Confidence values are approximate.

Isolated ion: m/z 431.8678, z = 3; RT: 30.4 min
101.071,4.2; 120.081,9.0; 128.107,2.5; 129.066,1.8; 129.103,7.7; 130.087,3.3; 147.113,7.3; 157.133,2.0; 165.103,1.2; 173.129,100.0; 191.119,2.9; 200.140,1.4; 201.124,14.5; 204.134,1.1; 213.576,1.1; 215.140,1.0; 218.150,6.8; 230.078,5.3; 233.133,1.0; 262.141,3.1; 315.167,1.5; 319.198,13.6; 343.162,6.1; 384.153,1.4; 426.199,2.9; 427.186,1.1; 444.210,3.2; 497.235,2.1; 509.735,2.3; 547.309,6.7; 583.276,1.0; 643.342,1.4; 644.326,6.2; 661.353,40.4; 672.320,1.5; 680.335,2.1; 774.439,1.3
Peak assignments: y(1) 147.113, y(2) 262.141, y(8)++ 509.735, y(9)++ 583.276, b(2) 129.066, y(1)-H2O 129.103, y(1)-NH3 130.087, a(2) 101.071, imm. F 120.081
Peptide call: GAFC[Carbamidomethyl]EVRPDDK
Certainty: fairly high
PTMs: carbamidomethylation on C4 | Precursor error: -0.3 ppm | Explained intensity: 15% | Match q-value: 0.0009 | Measured neutral mass: 1292.582 Da
Probable second peptide in the scan: SLNDITAK (2+), giving b(2) 201.124, y(2) 218.150, b(3) 315.167, y(3) 319.198, y(5) 547.309, b(6) 644.326, y(6) 661.353, y(7) 774.439

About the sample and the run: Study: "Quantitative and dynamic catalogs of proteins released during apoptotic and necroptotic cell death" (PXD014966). The material is from Homo sapiens. The sample: time: 7 h; method: label-free. Protein cleavage by trypsin. Dissociation method: HCD.